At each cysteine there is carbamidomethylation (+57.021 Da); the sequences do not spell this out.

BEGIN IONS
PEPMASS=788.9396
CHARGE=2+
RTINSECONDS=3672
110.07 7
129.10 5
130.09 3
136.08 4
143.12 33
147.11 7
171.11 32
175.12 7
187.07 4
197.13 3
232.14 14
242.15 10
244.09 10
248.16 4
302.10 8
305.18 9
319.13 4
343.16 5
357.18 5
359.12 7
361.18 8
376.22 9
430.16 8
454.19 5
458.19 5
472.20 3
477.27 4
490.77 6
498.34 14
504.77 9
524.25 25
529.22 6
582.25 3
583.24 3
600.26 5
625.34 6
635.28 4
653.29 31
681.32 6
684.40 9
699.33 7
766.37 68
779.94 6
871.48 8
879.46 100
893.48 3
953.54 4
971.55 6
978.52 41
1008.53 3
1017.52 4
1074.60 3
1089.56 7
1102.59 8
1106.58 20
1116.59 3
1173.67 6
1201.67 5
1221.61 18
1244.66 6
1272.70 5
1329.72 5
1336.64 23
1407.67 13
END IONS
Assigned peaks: y1-H2O at 129.10, y1-NH3 at 130.09, y1 at 147.11, y2 at 248.16, y3 at 305.18, y4 at 376.22, b9-H2O 2+ at 477.27, b6 at 684.40, precursor-H2O 2+ at 779.94, y9 at 893.48, b9-H2O at 953.54, b9 at 971.55, a10 at 1074.60, b10 at 1102.59, a11 at 1173.67, b11 at 1201.67, b12 at 1272.70, b13 at 1329.72
Best candidate: RVVTLDLSSMVAGTK
ID confidence: strong, 90%
Mods: none
Molecular formula: C67H121N19O22S
Monoisotopic mass: 1575.8654 Da
Precursor mass error: -0.5 ppm
Explained intensity: 14%
Bonds covered: 7 of 14
From protein: AAA domain-containing protein (GQ588_02575, A0A857DFM6)
Precursor neutral mass: 1575.865 Da
Probable co-eluting peptide: GLADDQVILEYEGR/2 at m/z 789.39, with b2 at 171.11, y1 at 175.12, y2 at 232.14, b3 at 242.15, b4 at 357.18, y3 at 361.18, b5 at 472.20, y4 at 524.25, b6 at 600.26, y5 at 653.29, b7 at 699.33, y6 at 766.37, y7 at 879.46, y8 at 978.52, y9 at 1106.58, y10 at 1221.61, y11 at 1336.64, y12 at 1407.67

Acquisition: Origin (species): Dehalobacter restrictus. Proteins were cut into peptides with trypsin. For these measurements the instrument was Orbitrap Exploris 480 and fragmentation was done by HCD.